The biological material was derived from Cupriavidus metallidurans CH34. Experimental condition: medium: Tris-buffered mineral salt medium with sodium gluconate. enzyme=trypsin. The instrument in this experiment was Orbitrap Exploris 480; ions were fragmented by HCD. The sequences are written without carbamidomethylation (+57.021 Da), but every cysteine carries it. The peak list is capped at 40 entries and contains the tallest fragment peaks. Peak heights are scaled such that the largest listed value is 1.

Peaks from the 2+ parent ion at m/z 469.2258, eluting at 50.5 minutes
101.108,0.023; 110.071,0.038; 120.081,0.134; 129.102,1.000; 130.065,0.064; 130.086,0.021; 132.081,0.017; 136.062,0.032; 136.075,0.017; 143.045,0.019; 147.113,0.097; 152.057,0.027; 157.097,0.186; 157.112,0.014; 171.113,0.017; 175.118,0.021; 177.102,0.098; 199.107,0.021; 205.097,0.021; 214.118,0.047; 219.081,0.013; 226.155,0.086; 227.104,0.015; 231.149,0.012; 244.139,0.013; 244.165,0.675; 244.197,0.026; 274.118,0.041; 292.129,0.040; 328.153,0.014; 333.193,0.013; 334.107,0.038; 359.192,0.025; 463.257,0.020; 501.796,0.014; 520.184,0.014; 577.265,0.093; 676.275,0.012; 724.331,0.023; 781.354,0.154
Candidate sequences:
1. GVGFSMDPK	very strong, 99%
Chemical formula: C41H64N10O13S
Theoretical neutral mass: 936.4375 Da
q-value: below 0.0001
Neutral mass: 936.437 Da
Residues the ladder does not order: G1-V2, S5-M6
Peak identities:
101.108,0.023 immonium K; 110.071,0.038 unknown; 120.081,0.134 immonium F; 129.102,1.000 a2+; 130.065,0.064 unknown; 130.086,0.021 y1-NH3+; 132.081,0.017 unknown; 136.062,0.032 unknown; 136.075,0.017 unknown; 143.045,0.019 unknown; 147.113,0.097 y1+; 152.057,0.027 unknown; 157.097,0.186 b2+; 157.112,0.014 unknown; 171.113,0.017 unknown; 175.118,0.021 unknown; 177.102,0.098 internal GF-CO; 199.107,0.021 unknown; 205.097,0.021 internal GF; 214.118,0.047 b3+; 219.081,0.013 internal SM; 226.155,0.086 y2-H2O+; 227.104,0.015 unknown; 231.149,0.012 unknown; 244.139,0.013 unknown; 244.165,0.675 y2+; 244.197,0.026 unknown; 274.118,0.041 internal GFS-H2O; 292.129,0.040 internal GFS; 328.153,0.014 unknown; 333.193,0.013 unknown; 334.107,0.038 internal SMD; 359.192,0.025 y3+; 463.257,0.020 unknown; 501.796,0.014 unknown; 520.184,0.014 unknown; 577.265,0.093 y5+; 676.275,0.012 b7-H2O+; 724.331,0.023 y6+; 781.354,0.154 y7+